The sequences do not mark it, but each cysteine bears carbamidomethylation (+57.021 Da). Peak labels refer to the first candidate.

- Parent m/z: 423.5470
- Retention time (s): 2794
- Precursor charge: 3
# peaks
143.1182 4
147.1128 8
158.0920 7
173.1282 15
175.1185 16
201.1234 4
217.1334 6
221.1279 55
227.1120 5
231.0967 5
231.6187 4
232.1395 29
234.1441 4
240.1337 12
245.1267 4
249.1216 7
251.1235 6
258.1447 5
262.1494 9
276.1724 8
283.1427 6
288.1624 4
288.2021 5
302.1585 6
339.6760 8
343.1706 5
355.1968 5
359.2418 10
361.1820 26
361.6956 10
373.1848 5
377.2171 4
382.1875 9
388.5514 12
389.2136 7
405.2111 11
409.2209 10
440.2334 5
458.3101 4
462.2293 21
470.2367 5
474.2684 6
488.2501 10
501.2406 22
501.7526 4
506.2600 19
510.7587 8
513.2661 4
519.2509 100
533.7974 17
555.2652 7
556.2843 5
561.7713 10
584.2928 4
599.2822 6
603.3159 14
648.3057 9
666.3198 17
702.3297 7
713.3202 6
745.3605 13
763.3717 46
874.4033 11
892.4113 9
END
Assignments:
175.1185,y1 +R
232.1395,y2 +G
361.1820,y3 +E
462.2293,y4 +T
231.6187,y4 2+
519.2509,y5 +G
666.3198,y6 +F
763.3717,y7 +P
382.1875,y7 2+
892.4113,y8 +E
510.7587,y9 2+ +K
584.2928,y10 2+ +F
249.1216,b2 +TF
377.2171,b3 +K
506.2600,b4 +E
603.3159,b5 +P
302.1585,b5 2+
158.0920,y1-NH3
343.1706,y3-H2O
501.2406,y5-H2O
251.1235,y5-H2O 2+
648.3057,y6-H2O
745.3605,y7-H2O
373.1848,y7-H2O 2+
874.4033,y8-H2O
501.7526,y9-H2O 2+
488.2501,b4-H2O
221.1279,a2
217.1334,internal PF-CO
231.0967,internal TE
240.1337,internal KE-H2O
245.1267,internal PF
258.1447,internal KE
276.1724,internal FK
355.1968,internal KEP
405.2111,internal FKE
Assignment: TFKEPFGTEGR [confident]
PTMs: none | Molecular formula: C57H85N15O18 | Bond coverage: 10 of 10 | Protein: Glucose-6-phosphate 1-dehydrogenase (G6PD, P11413) | Location: 236-246 | Order not shown by the fragments: none

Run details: Biological source: Homo sapiens. Fragmentation | HCD.